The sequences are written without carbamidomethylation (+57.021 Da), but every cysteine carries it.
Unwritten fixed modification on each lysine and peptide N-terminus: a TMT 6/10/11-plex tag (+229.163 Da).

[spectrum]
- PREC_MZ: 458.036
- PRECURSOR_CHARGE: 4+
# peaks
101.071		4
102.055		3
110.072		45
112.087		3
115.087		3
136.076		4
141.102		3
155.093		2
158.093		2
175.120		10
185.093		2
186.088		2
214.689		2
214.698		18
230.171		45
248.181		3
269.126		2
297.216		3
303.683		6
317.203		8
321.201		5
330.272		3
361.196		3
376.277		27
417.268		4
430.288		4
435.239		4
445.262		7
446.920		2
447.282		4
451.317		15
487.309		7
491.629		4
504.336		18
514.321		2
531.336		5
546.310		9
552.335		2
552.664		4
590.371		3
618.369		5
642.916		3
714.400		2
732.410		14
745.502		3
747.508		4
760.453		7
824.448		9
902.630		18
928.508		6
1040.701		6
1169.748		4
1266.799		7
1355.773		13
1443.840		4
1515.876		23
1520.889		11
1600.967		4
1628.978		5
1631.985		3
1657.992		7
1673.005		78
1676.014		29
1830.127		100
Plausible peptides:
* SQTPERPAKK: 90%
Modified residues: only the fixed ones | Formula: C72[13C]12H144N19[15N]3O22 | Calculated monoisotopic mass: 1828.1139 Da | Cleavages seen: 5 of 9 | Measured neutral mass: 1828.115 Da
Matched peaks: 230.171 [tag ion], 376.277 [y1], 451.317 [y4^2+], 546.310 [b3], 317.203 [b1], 445.262 [b2], 1266.799 [y7-17], 928.508 [b6], 1040.701 [y5-17], 101.071 [Imm-Q], 417.268 [a2], 1169.748 [y6-17], 112.087 [Imm-R-17], 102.055 [Imm-E]

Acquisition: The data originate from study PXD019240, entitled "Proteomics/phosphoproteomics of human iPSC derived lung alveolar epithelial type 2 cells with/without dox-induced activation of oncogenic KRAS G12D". The sample derives from Homo sapiens. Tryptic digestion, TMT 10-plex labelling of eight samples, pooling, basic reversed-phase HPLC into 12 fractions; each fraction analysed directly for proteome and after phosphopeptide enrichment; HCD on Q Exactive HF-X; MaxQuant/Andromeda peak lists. Conditions of this sample: strain: iPSC line with NKX2-1 GFP and SFTPC tdTomato reporters; material: iPSC-derived alveolar epithelial type 2 cells; genotype: doxycycline-inducible KRAS G12D in AAVS1; extract: whole proteome; tmt mix: doxycycline vs vehicle. The proteins had been digested by trypsin. Instrument | Q Exactive HF-X. Fragment m/z values are singly charged equivalents where a charge could be assigned, and as recorded otherwise.